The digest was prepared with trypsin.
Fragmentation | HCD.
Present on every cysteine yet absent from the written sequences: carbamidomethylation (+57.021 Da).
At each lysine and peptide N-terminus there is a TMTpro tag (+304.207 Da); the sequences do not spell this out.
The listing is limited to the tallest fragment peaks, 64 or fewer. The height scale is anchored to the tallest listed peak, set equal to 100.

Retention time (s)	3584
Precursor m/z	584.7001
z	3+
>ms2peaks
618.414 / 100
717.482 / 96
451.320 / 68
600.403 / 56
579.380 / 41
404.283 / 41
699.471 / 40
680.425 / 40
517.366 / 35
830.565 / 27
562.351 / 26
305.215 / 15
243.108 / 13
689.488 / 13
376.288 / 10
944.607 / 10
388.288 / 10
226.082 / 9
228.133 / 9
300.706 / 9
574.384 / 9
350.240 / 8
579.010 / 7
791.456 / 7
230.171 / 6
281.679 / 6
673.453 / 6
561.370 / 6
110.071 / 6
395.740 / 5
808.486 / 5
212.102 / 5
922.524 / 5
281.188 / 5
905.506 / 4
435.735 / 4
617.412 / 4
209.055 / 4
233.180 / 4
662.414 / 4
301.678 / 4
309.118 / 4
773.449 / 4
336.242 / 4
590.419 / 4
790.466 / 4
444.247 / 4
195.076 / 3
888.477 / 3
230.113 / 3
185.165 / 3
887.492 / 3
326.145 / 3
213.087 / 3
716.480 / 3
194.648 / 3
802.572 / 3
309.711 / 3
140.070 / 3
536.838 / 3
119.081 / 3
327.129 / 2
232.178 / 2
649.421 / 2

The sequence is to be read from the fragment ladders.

The neutral mass calculated from the precursor m/z 584.7001 and charge 3+ is 1751.078 Da.

y ladder (C-terminus first), start = water + proton (19.018):
y1 451.320: +432.302 = K(+304.21)
y2 579.380: +128.060 = Q
y3 680.425: +101.045 = T
y4 808.486: +128.061 = Q
y5 922.524: +114.038 = N
MH+ exceeds the last y ion by 829.56, corresponding to a gap that this step does not resolve

b ladder as read from the N-terminus, with a proton (1.007) as the base:
b1 404.283: +403.276 = V with the terminal +304.21
b2 517.366: +113.083 = L/I
b3 618.414: +101.048 = T
b4 717.482: +99.068 = V
b5 830.565: +113.083 = L/I
b6 944.607: +114.042 = N

Calculated mass 1751.080 Da; matched peptide VLTVINQTQK. Note that the steps do not separate L from I.

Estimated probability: 99%
Matched peaks: y1 +K (451.32); y2 +Q (579.38); y3 +T (680.43); y4 +Q (808.49); y5 +N (922.52); b1 +V (404.28); b2 +L (517.37); b3 +T (618.41); b4 +V (717.48); b5 +I (830.57); b6 +N (944.61); y2-18 (561.37); y2-17 (562.35); y2-17^2 (281.68); y3-18 (662.41); y4-18 (790.47); y4-17 (791.46); y4-18^2 (395.74); y5-17 (905.51); b3-18 (600.40); b4-18 (699.47); a1 (376.29); a3 (590.42); a4 (689.49); a5 (802.57); internal-QT-18 (212.10); internal-IN (228.13); internal-QT (230.11); internal-NQ (243.11); tag ion (305.22)